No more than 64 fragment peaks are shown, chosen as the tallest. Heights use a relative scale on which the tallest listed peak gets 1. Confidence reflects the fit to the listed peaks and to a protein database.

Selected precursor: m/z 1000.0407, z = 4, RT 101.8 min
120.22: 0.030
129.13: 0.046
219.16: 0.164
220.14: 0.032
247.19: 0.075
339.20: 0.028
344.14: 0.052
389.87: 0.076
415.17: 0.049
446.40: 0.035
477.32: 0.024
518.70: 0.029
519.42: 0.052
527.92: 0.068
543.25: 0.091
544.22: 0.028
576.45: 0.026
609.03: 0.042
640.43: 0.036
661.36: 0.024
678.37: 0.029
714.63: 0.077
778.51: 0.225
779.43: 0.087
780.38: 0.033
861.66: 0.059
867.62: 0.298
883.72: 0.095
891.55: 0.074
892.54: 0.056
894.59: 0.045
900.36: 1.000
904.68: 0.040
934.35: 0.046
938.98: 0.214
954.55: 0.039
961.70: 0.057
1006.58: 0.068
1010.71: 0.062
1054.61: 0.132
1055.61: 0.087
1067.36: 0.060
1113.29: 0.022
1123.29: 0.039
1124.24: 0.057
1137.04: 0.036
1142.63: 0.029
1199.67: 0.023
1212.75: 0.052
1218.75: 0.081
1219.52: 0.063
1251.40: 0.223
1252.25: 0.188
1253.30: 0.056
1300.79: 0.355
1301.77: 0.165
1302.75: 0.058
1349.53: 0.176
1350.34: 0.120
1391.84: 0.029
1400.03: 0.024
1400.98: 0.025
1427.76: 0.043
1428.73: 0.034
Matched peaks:
m/z 778.51: y6
m/z 389.87: y6^2
m/z 891.55: y7
m/z 446.40: y7^2
m/z 1006.58: y8
m/z 609.03: y10^2
m/z 1427.76: y12
m/z 714.63: y12^2
m/z 883.72: y15^2
m/z 1010.71: y17^2
m/z 1349.53: y24^2
m/z 1400.03: y25^2
m/z 1251.40: y34^3
m/z 247.19: b2
m/z 344.14: b3
m/z 661.36: b6
m/z 961.70: y17-H3PO4^2
m/z 219.16: a2
m/z 867.62: y23^3 or b17-H2O^2
m/z 1218.75: y33^3 or y34-H3PO4^3
m/z 1300.79: y23^2 or b12
m/z 120.22: Imm-F
m/z 779.43: y6+i
m/z 1428.73: y12+i
Top candidate: VFPMDAKPSLLTPPGSILISS[+79.9663]PIKPNPLDLPQLQHR - 80%; or VFPMDAKPSLLTPPGSILIS[+79.9663]SPIKPNPLDLPQLQHR - 15%
Same sequence; the site is what is uncertain.
Species: Mus musculus
Neutral mass: 3996.134 Da

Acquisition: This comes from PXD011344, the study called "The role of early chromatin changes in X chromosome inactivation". This one is from Mus musculus. Recorded for this sample: strain: TX1072 female embryonic stem cell line or derived clone; material: embryonic stem cell nuclear extract; extract: anti-FLAG immunoprecipitation, on-bead digest. Digestion enzyme: trypsin. Peptides were fragmented with HCD and the spectra were recorded on Orbitrap Fusion. Fragment m/z values are accurate only to about 0.5.